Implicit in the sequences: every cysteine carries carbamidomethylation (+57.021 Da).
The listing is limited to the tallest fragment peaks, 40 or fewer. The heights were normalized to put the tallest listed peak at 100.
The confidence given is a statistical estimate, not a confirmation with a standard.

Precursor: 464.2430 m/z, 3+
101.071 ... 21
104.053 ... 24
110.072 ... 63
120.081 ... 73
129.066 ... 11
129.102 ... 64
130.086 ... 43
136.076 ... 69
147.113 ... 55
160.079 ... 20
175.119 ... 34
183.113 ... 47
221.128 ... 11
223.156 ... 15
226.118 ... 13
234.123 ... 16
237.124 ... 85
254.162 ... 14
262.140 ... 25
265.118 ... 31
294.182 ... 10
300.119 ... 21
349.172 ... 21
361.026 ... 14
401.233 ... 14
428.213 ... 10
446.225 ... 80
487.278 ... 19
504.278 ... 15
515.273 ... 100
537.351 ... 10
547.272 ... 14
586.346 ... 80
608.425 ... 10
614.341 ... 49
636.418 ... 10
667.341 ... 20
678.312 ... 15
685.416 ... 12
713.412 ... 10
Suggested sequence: RPFNVVMTPSDK
Estimated confidence: 0.99
PTMs: none | Calculated monoisotopic mass: 1389.7075 Da | Error: -0.2 ppm | Matched intensity: 59% | Bonds covered: 10 of 11 | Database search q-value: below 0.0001
Fragment ions:
* 147.113 = y1
* 262.140 = y2
* 349.172 = y3
* 446.225 = y4
* 547.272 = y5
* 678.312 = y6
* 254.162 = b2
* 401.233 = b3
* 515.273 = b4
* 614.341 = b5
* 713.412 = b6
* 129.102 = y1-H2O
* 130.086 = y1-NH3
* 428.213 = y4-H2O
* 487.278 = a4
* 586.346 = a5
* 685.416 = a6
* 300.119 = int(PSD)
* 104.053 = imm. M
* 120.081 = imm. F

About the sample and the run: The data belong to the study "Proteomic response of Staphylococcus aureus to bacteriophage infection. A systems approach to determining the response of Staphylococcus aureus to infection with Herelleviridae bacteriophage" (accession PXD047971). Sample: Staphylococcus aureus. Digested with trypsin. MS used: Q Exactive HF.